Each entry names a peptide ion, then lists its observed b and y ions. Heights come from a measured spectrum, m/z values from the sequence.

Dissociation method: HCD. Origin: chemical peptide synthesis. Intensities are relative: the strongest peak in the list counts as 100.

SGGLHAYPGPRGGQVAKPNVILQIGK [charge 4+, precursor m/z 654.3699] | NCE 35
	145.061   7 [b2+]
	147.113   36 [y1+]
	159.113   2 [y3++]
	202.082   32 [b3+]
	204.134   100 [y2+]
	315.166   9 [b4+]
	317.218   50 [y3+]
	365.189   1 [b11+++]
	394.252   1 [y11+++]
	420.704   2 [b9++]
	427.275   7 [y12+++]
	445.277   20 [y4+]
	452.225   52 [b5+]
	491.308   73 [y9++]
	523.262   62 [b6+]
	547.281   7 [b11++]
	555.356   13 [y10++]
	558.361   44 [y5+]
	577.641   9 [b18+++]
	615.655   5 [b19+++]
	643.718   17 [y19+++]
	648.678   28 [b20+++]
	668.331   73 [b14++]
	671.445   40 [y6+]
	686.326   58 [b7+]
	698.072   16 [y20+++]
	717.865   58 [b15++]
	721.751   25 [y21+++]
	724.068   15 [b22+++]
	753.384   74 [b16++]
	766.754   10 [b23+++]
	767.438   23 [y22+++]
	770.513   22 [y7+]
	804.448   2 [b24+++]
	817.432   33 [b17++]
	840.400   4 [b9+]
	884.556   19 [y8+]
	922.979   3 [b19++]
	965.073   6 [y19++]
	972.514   3 [b20++]
	981.609   49 [y9+]
	1046.605   5 [y20++]
	1109.704   4 [y10+]
	1434.724   2 [b15+]
	1505.761   3 [b16+]

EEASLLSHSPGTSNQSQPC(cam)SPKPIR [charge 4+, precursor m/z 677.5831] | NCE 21
	175.119   1 [y1+]
	259.092   20 [b2+]
	286.494   1 [y7+++]
	318.845   1 [y8+++]
	330.130   7 [b3+]
	349.221   1 [y6++]
	385.256   2 [y3+]
	417.162   3 [b4+]
	433.228   4 [y11+++]
	471.242   12 [y12+++]
	477.763   33 [y8++]
	500.253   14 [y13+++]
	530.246   3 [b5+]
	533.935   5 [y14+++]
	541.792   14 [y9++]
	554.767   1 [b11++]
	585.308   100 [y10++]
	605.291   5 [b12++]
	610.404   1 [y5+]
	614.304   7 [y17+++]
	643.330   2 [b6+]
	648.807   3 [b13++]
	649.338   44 [y11++]
	659.990   5 [y18+++]
	689.001   49 [y19+++]
	705.828   5 [b14++]
	706.359   43 [y12++]
	726.696   60 [y20+++]
	749.875   33 [y13++]
	764.390   22 [y21+++]
	769.858   7 [b15++]
	793.401   27 [y22+++]
	800.399   7 [y14++]
	813.374   1 [b16++]
	817.080   48 [y23+++]
	828.910   10 [y15++]
	860.094   2 [y24+++]
	867.421   1 [b8+]
	877.436   10 [y16++]
	920.952   4 [y17++]
	954.519   6 [y8+]
	1108.527   1 [b11+]
	1209.575   1 [b12+]
	1210.561   1 [b23++]

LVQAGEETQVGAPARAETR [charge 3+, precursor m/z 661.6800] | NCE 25
	213.160   22 [b2+]
	341.218   26 [b3+]
	412.255   12 [b4+]
	464.752   8 [y9++]
	514.286   8 [y10++]
	578.315   6 [y11++]
	628.839   21 [y12++]
	693.360   20 [y13++]
	757.882   12 [y14++]
	786.392   84 [y15++]
	821.911   100 [y16++]
	885.940   93 [y17++]
	935.474   8 [y18++]

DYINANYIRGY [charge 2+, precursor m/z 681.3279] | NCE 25
	182.081   6 [y1+]
	239.103   9 [y2+]
	279.098   85 [b2+]
	392.182   26 [b3+]
	395.204   32 [y3+]
	485.741   3 [y8++]
	506.225   8 [b4+]
	508.288   26 [y4+]
	542.283   21 [y9++]
	562.280   2 [b9++]
	577.262   15 [b5+]
	590.791   1 [b10++]
	623.814   1 [y10++]
	671.351   22 [y5+]
	691.305   2 [b6+]
	785.394   48 [y6+]
	854.368   7 [b7+]
	856.431   45 [y7+]
	967.452   2 [b8+]
	970.474   100 [y8+]
	1083.558   21 [y9+]
	1123.553   4 [b9+]
	1180.575   1 [b10+]

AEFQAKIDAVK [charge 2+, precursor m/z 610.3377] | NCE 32
	147.113   71 [y1+]
	201.087   76 [b2+]
	246.181   15 [y2+]
	317.218   30 [y3+]
	348.155   16 [b3+]
	372.734   1 [y7++]
	432.245   19 [y4+]
	436.764   14 [y8++]
	452.232   3 [b8++]
	476.214   11 [b4+]
	487.751   2 [b9++]
	510.298   100 [y9++]
	545.329   27 [y5+]
	547.251   16 [b5+]
	574.819   21 [y10++]
	673.424   34 [y6+]
	675.346   4 [b6+]
	744.461   80 [y7+]
	788.430   9 [b7+]
	872.520   29 [y8+]
	903.457   18 [b8+]
	974.494   20 [b9+]
	1019.588   35 [y9+]
	1073.563   8 [b10+]
	1148.631   1 [y10+]

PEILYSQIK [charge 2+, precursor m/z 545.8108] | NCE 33
	147.113   23 [y1+]
	227.103   100 [b2+]
	260.197   10 [y2+]
	340.187   40 [b3+]
	388.255   3 [y3+]
	453.271   9 [b4+]
	475.287   19 [y4+]
	616.334   4 [b5+]
	638.351   35 [y5+]
	751.435   40 [y6+]
	831.425   3 [b7+]
	864.519   47 [y7+]
	993.562   21 [y8+]

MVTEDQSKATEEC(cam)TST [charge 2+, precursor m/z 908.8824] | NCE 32
	104.052   19 [imm(M)]
	120.066   13 [y1+]
	207.098   41 [y2+]
	231.116   100 [b2+]
	308.145   16 [y3+]
	332.164   42 [b3+]
	461.206   12 [b4+]
	468.176   24 [y4+]
	495.732   2 [b9++]
	546.255   3 [b10++]
	576.233   23 [b5+]
	597.218   7 [y5+]
	610.777   6 [b11++]
	675.298   20 [b12++]
	704.292   21 [b6+]
	755.313   10 [b13++]
	791.324   20 [b7+]
	827.309   3 [y7+]
	898.346   7 [y8+]
	919.419   11 [b8+]
	990.456   50 [b9+]
	1026.441   18 [y9+]
	1091.504   31 [b10+]
	1113.473   19 [y10+]
	1220.546   29 [b11+]
	1241.531   7 [y11+]
	1349.589   32 [b12+]
	1356.558   15 [y12+]
	1485.601   7 [y13+]
	1509.620   8 [b13+]
	1586.649   14 [y14+]

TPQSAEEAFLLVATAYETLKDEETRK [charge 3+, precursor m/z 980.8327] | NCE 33
	147.113   35 [y1+]
	199.108   99 [b2+]
	327.166   53 [b3+]
	404.262   59 [y3+]
	414.198   96 [b4+]
	485.235   41 [b5+]
	533.304   40 [y4+]
	560.304   23 [y9++]
	614.278   41 [b6+]
	662.347   88 [y5+]
	777.374   100 [y6+]
	814.358   68 [b8+]
	827.918   29 [y14++]
	877.452   51 [y15++]
	905.469   90 [y7+]
	933.994   42 [y16++]
	961.426   61 [b9+]
	1018.553   49 [y8+]
	1074.510   72 [b10+]
	1187.594   37 [b11+]
	1411.706   75 [y11+]
	1482.743   47 [y12+]
	1583.791   47 [y13+]
	1654.828   60 [y14+]

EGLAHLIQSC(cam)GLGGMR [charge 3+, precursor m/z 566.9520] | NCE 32
	175.119   11 [y1+]
	187.071   3 [b2+]
	267.147   3 [y5++]
	300.155   1 [b3+]
	306.159   2 [y2+]
	311.171   1 [b6++]
	363.181   10 [y3+]
	367.713   1 [b7++]
	375.673   5 [y7++]
	420.202   100 [y4+]
	431.743   3 [b8++]
	475.259   2 [b9++]
	508.251   6 [b5+]
	533.286   22 [y5+]
	555.274   3 [b10++]
	583.785   1 [b11++]
	590.308   90 [y6+]
	621.336   20 [b6+]
	664.832   2 [y12++]
	700.350   2 [y13++]
	734.420   17 [b7+]
	750.339   26 [y7+]
	756.892   1 [y14++]
	785.403   2 [y15++]
	837.371   44 [y8+]
	862.478   5 [b8+]
	949.510   3 [b9+]
	965.429   9 [y9+]
	1078.513   3 [y10+]
	1166.562   5 [b11+]
	1191.597   1 [y11+]

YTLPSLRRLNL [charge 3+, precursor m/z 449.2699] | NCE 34
	132.102   1 [y1+]
	246.145   1 [y2+]
	265.118   8 [b2+]
	336.219   1 [y5++]
	392.761   1 [y6++]
	436.277   3 [y7++]
	484.804   98 [y8++]
	515.330   2 [y4+]
	541.346   74 [y9++]
	591.870   100 [y10++]
	871.547   1 [y7+]
	968.600   3 [y8+]